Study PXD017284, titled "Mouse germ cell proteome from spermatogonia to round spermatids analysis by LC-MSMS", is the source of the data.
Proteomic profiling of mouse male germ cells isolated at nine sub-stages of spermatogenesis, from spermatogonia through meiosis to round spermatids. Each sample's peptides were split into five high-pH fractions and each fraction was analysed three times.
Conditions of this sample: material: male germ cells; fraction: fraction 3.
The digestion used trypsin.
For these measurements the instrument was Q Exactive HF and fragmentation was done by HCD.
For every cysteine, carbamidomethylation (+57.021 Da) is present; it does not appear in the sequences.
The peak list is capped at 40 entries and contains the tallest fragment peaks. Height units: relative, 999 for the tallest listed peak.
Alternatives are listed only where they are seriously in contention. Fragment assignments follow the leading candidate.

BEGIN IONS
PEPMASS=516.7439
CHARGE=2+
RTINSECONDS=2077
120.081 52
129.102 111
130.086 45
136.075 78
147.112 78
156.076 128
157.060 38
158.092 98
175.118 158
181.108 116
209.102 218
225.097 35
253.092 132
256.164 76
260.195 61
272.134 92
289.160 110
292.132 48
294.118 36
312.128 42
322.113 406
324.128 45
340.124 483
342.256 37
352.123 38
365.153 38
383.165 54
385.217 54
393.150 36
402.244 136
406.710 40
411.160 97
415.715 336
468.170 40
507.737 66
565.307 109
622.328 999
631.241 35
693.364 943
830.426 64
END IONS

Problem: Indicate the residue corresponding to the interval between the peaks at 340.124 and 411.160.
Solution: The spacing of 71.036 matches alanine (A), whose residue mass is 71.037.

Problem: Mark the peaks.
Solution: 175.118: y1 | 289.160: y3 | 402.244: y4 | 565.307: y5 | 622.328: y6 | 693.364: y7 | 830.426: y8 | 415.715: y8²⁺ | 340.124: b3 | 411.160: b4 | 631.241: b6 | 158.092: y1-NH3 | 272.134: y3-NH3 | 385.217: y4-NH3 | 322.113: b3-H2O | 393.150: b4-H2O | 312.128: a3 | 383.165: a4 | 507.737: parent-H2O²⁺ | 181.108: internal-HA-CO | 209.102: internal-HA | 225.097: internal-DH-CO | 253.092: internal-DH | 324.128: internal-DHA | 136.075: imm(Y)

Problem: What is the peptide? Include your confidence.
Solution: SDHAGYLGGR
ID confidence: almost certain
Competing matches: none

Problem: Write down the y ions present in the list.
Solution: y1, y3, y4, y5, y6, y7 and y8.